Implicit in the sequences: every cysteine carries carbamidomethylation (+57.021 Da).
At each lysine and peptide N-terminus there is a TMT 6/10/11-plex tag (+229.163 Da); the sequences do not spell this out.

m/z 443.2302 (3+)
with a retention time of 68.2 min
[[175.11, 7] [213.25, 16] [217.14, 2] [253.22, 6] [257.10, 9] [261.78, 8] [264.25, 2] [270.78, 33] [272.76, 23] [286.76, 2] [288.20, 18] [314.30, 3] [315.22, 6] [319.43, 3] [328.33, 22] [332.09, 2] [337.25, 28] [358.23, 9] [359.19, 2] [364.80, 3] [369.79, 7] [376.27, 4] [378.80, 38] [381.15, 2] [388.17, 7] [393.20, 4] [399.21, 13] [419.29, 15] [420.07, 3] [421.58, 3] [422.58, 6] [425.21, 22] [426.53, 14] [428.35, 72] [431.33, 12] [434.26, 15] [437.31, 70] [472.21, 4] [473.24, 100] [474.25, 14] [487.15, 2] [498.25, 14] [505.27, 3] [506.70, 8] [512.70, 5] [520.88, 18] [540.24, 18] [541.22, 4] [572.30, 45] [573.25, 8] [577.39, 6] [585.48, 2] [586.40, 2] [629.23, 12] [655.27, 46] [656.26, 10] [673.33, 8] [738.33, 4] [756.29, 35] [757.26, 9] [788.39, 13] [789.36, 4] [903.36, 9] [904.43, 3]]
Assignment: QDVTDDHIR - very high
Modified residues: only the fixed ones
Elemental formula: C52[13C]4H91N16[15N]O20
Theoretical neutral mass: 1326.6731 Da
Neutral mass: 1326.669 Da
Order not shown by the fragments: none
Fragment annotation:
mz,ion
175.11,y1
288.20,y2
425.21,y3
540.24,y4
270.78,y4(2+)
655.27,y5
756.29,y6
378.80,y6(2+)
428.35,y7(2+)
358.23,b1
473.24,b2
572.30,b3
673.33,b4
337.25,b4(2+)
788.39,b5
903.36,b6
520.88,b7(2+)
577.39,b8(2+)
261.78,y4-18(2+)
738.33,y6-18
419.29,y7-18(2+)
213.25,y3(2+) or y5-18(3+)
328.33,y5(2+) or b4-18(2+)
437.31,parent-18(3+)
359.19,b1 iso1
474.25,b2 iso1
541.22,y4 iso1
573.25,b3 iso1
656.26,y5 iso1
757.26,y6 iso1
789.36,b5 iso1
904.43,b6 iso1

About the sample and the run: The sample was prepared from Rattus norvegicus. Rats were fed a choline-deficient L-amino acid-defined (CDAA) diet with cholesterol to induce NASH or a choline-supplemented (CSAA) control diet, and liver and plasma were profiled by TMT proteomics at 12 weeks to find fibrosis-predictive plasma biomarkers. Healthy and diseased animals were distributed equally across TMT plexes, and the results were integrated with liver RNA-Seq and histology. Sample conditions: strain: Han Wistar (RjHan:WI); time: 12 weeks on diet; diet: CDAA and CSAA animals mixed in one TMT plex. Proteins were cut into peptides with trypsin. Instrument: Orbitrap Fusion Lumos; fragmentation: CID. Fragment tolerance: 0.5 m/z.